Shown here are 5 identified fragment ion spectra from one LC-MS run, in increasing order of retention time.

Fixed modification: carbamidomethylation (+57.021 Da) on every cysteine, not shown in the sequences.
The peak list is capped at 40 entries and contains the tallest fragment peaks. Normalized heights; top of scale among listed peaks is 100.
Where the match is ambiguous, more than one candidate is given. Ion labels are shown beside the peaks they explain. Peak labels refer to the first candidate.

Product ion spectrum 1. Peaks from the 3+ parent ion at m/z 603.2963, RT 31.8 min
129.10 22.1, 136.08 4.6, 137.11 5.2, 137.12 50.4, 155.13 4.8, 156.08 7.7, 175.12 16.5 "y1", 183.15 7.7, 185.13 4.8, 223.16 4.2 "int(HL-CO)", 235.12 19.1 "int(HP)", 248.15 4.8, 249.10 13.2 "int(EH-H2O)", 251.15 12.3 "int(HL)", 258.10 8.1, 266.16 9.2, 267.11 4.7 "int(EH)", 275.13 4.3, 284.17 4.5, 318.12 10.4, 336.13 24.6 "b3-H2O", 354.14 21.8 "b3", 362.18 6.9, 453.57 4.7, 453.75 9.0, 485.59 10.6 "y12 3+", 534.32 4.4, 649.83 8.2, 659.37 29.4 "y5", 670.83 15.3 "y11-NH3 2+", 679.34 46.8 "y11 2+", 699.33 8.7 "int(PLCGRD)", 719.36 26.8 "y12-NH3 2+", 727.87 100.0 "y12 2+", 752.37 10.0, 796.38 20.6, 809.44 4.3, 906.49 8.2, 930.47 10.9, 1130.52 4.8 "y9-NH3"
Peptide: SEHPPLCGRDHLSFR [90%]
Modified residues: only the fixed ones; Mass error: +4.8 ppm; Bonds covered: 4 of 14; Protein's organism: Homo sapiens

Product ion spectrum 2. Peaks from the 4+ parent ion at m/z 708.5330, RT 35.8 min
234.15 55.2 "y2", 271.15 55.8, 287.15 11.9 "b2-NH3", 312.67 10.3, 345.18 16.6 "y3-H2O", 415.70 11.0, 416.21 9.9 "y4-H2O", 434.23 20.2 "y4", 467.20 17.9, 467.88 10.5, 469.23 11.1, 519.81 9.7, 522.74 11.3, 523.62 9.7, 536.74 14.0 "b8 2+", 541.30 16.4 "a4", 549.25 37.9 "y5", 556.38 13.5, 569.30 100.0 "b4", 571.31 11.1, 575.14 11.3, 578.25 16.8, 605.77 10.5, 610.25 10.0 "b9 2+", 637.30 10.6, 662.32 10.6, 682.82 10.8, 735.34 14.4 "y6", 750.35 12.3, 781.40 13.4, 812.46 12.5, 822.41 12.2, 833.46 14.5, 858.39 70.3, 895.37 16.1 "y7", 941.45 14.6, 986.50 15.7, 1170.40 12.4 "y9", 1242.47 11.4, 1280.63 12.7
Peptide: FRQHMENEM[+15.9949]AHYACDCWDAESK [85%]; or other [15%]
Modified residues: oxidation on M9; Mass error: +1.3 ppm; Bonds covered: 9 of 21; Protein's organism: Homo sapiens

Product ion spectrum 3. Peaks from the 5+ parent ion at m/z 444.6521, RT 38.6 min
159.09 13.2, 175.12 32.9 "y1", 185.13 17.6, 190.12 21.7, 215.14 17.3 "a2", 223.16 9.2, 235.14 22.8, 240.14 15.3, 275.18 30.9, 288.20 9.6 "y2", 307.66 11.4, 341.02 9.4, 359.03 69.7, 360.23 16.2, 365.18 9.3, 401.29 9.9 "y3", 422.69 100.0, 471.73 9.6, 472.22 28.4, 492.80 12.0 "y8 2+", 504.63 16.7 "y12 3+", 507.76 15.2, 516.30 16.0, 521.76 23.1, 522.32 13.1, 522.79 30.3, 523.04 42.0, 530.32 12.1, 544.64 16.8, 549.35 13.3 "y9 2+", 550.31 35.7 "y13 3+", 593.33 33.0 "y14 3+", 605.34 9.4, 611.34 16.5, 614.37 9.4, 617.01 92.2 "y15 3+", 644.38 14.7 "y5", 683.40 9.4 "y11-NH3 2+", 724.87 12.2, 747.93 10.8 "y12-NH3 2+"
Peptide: LEKAEHERELALRNELIR [99%]
Modified residues: none; Mass error: +2.7 ppm; Bonds covered: 10 of 17; Protein's organism: Homo sapiens

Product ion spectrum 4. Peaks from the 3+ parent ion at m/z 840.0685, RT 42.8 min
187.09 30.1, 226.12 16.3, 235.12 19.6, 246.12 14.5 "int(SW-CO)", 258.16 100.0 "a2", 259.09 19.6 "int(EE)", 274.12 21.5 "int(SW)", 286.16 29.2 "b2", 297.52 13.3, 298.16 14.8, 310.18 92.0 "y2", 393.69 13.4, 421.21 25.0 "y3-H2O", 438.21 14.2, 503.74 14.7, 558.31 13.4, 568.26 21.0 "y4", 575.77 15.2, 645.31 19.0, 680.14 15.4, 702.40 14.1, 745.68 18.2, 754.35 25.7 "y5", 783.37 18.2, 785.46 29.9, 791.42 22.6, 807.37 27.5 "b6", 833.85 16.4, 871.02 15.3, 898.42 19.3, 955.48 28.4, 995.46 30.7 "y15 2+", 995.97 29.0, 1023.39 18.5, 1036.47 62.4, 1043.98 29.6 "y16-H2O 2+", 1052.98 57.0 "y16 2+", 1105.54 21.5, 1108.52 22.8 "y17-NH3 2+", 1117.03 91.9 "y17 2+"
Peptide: VWKDYDRDKDDKISWEEYK [90%]
Modified residues: none; Mass error: +1.0 ppm; Bonds covered: 7 of 18; Protein's organism: Homo sapiens

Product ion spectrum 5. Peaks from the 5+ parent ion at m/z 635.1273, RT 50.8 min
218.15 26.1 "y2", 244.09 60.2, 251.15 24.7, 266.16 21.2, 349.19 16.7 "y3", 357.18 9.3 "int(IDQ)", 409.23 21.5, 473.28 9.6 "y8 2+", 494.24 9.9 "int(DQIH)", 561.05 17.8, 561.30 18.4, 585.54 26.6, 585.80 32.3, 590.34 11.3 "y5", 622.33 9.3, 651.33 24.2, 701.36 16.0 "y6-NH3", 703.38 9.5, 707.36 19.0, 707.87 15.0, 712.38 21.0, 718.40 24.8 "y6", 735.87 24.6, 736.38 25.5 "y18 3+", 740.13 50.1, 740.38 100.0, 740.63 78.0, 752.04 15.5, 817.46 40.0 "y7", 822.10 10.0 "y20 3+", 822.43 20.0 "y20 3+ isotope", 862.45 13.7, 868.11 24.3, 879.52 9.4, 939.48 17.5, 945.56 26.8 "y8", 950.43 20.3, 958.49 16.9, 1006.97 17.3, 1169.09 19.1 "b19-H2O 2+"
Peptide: TIDQIHKEAEMEEHREHIKVQQLMAK [90%]
Modified residues: none; Mass error: +1.1 ppm; Bonds covered: 8 of 25; Protein's organism: Homo sapiens

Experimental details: The sample was prepared from Homo sapiens. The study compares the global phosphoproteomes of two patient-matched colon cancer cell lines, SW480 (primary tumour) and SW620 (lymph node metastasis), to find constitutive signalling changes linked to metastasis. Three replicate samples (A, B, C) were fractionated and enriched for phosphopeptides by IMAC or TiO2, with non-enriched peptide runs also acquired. Conditions of this sample: material: cultured colon cancer cells; method: Q Exactive LC-MS/MS. Proteins were subjected to digestion with trypsin. How were the ions fragmented? By HCD.